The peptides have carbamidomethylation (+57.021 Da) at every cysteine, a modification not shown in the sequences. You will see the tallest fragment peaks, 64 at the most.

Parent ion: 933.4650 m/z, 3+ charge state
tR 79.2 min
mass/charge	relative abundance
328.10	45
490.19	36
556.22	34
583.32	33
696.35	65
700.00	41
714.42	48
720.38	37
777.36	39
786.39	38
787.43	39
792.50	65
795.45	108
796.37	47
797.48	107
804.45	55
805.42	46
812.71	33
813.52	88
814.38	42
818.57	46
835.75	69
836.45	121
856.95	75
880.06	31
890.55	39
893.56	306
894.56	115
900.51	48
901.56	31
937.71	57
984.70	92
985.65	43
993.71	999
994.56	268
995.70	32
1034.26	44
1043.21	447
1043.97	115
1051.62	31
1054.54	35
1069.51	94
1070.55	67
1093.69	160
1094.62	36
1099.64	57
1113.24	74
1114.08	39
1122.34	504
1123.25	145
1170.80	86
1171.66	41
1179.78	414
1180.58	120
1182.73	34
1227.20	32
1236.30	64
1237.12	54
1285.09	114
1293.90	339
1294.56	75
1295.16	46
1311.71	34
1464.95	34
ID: VLDLDGTVLSDSANSEIHPDTETEIK
Match probability: 90%
Close rivals: nothing close
Mods: none; Error: +8.1 ppm; Share of listed intensity explained: 65%; Protein: Cof-type HAD-IIB family hydrolase (mhp475, Q600I0); Residues the ladder does not order: V1-L2, L9-S10, D11-S12, A13-N14, H18-D20, T21-K26
Identified fragments: 328.10 is b3; 556.22 is b5; 696.35 is b7-H2O; 700.00 is y12^2; 714.42 is b7; 720.38 is y6; 792.50 is y14^2; 795.45 is b8-H2O; 796.37 is b8-H2O+i; 813.52 is b8; 814.38 is b8+i; 893.56 is y16^2; 984.70 is y18-H2O^2; 993.71 is y18^2; 1043.21 is y19^2; 1051.62 is y9-H2O; 1069.51 is y9; 1070.55 is y9+i; 1093.69 is y20^2; 1122.34 is y21^2; 1170.80 is y22-H2O^2; 1179.78 is y22^2; 1182.73 is y10; 1236.30 is y23^2; 1285.09 is y24-H2O^2 or y24-NH3^2; 1293.90 is y24^2; 1311.71 is y11

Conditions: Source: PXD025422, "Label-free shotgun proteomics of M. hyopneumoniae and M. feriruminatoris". Organisms in this study: Mesomycoplasma hyopneumoniae 232 and Mycoplasma feriruminatoris. The sample: strain: 232; material: cells; medium: Hayflick medium without glucose with 0.5% sodium pyruvate; time: 48 h growth. For digestion, trypsin was used. Which instrument and fragmentation? LTQ Orbitrap Velos and CID. The fragment scans are low resolution (about ±0.5 m/z).